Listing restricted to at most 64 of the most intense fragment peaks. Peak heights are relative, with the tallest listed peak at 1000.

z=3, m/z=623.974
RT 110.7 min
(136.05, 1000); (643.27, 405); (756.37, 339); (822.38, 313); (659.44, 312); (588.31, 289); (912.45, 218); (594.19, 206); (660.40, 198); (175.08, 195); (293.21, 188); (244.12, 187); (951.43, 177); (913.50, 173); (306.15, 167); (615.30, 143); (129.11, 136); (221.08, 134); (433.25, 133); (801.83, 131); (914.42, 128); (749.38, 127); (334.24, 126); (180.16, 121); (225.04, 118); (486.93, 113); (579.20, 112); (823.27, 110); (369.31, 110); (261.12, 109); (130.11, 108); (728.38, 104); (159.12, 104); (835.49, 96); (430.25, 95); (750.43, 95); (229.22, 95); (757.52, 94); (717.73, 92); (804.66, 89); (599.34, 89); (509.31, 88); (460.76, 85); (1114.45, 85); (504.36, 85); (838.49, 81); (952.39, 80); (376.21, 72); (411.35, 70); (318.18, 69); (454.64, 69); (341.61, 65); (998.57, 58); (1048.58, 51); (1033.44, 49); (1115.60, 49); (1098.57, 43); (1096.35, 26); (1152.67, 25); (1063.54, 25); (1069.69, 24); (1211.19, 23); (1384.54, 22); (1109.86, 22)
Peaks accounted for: 244.12 y2 +PK, 430.25 y3 +W, 588.31 y5 +GT, 659.44 y6 +A, 822.38 y7 +Y, 951.43 y8 +E, 1114.45 y9 +Y, 318.18 b2 +(cam)-LM(ox), 433.25 b3 +D, 643.27 b5 +PL, 756.37 b6 +L, 1048.58 b8 +YE, 129.11 y1-H2O, 615.30 a5, 728.38 a6, 136.05 Y immonium, 159.12 W immonium, 757.52 b6 M+1, 823.27 y7 M+1, 952.39 y8 M+1, 1115.60 y9 M+1
Peptide: (cam)-LM(ox)DPLLYEYAGTWPK (0.70); else anything else (0.30)
Observed mass: 1868.900 Da

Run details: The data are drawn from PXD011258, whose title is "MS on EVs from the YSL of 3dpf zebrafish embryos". The analysed material came from Danio rerio. Experimental condition: material: extracellular vesicles. The digestion used trypsin. The spectra come from LTQ Orbitrap, and fragmentation was by HCD. Fragment masses are of low resolution, good to about 0.5 m/z.